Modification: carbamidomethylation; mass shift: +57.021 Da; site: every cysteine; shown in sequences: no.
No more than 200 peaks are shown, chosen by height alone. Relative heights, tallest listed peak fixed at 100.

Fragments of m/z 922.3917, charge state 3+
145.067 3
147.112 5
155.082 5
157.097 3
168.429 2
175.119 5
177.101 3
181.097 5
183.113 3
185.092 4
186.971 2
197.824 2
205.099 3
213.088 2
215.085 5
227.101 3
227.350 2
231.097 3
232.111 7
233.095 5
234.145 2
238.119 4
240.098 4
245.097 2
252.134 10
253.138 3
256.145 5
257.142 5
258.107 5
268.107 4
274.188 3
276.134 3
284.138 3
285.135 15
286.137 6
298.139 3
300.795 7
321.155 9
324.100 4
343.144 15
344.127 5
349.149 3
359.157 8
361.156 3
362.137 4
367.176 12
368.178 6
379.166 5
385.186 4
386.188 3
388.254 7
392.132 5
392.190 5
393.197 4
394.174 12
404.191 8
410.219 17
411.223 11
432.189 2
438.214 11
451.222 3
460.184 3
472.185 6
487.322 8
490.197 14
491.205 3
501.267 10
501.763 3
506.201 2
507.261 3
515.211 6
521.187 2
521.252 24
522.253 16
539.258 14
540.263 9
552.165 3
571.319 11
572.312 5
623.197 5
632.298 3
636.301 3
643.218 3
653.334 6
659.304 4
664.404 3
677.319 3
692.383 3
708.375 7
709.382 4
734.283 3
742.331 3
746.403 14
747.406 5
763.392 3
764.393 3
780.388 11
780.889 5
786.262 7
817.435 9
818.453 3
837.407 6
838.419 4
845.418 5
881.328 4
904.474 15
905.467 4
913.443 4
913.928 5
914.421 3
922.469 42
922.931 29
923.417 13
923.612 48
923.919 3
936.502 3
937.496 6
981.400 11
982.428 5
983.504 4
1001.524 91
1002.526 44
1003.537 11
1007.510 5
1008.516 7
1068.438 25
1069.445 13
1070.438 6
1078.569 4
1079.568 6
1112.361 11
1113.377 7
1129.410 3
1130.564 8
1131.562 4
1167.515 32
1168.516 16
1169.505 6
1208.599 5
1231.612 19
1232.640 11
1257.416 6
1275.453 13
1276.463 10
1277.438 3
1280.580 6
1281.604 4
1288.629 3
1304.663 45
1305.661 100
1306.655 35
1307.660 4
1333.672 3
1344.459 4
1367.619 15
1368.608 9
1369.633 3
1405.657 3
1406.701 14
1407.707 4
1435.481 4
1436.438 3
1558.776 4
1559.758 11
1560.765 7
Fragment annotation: y_1 (147.112), y_4 (388.254), y_5 (487.322), y_8 (746.403), y_9 (817.435), y_10 (904.474), y_11 (1001.524), y_11++ (501.267), y_12 (1130.564), y_13 (1231.612), b_2 (233.095), b_3 (362.137), b_4 (490.197), b_6 (734.283), b_7 (881.328), b_10 (1275.453), b_11 (1435.481), y_11-H2O (983.504), b_2-H2O (215.085), b_3-H2O (344.127), b_4-H2O (472.185), a_2 (205.099), int. DVA (286.137), int. CVT-H2O (343.144), int. TEQ (359.157), int. CVT (361.156), int. PM[+15.9949]M[+15.9949] (392.132), int. PSAGSD (515.211), int. PM[+15.9949]M[+15.9949]C (552.165), int. PM[+15.9949]M[+15.9949]CA (623.197), int. PM[+15.9949]M[+15.9949]CAY (786.262), b_4 M+1 (491.205), y_8 M+1 (747.406), y_11 M+1 (1002.526), y_11 M+2 (1003.537), y_12 M+1 (1131.562), b_10 M+1 (1276.463)
Top candidate: MTEQPM[+15.9949]M[+15.9949]CAYCVTEPSAGSDVAGIK
How sure: secure
Molecular formula: C112H181N29O42S5
Calculated monoisotopic mass: 2764.1522 Da
Share of listed intensity explained: 27%
Cleavages seen: 16 of 24
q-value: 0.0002
Organism: Rattus norvegicus
Precursor neutral mass: 2764.153 Da

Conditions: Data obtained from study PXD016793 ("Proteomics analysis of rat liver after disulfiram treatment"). This sample is of Rattus norvegicus origin. The protein sample was treated with trypsin for digestion. Recorded with HCD fragmentation (instrument: Q Exactive).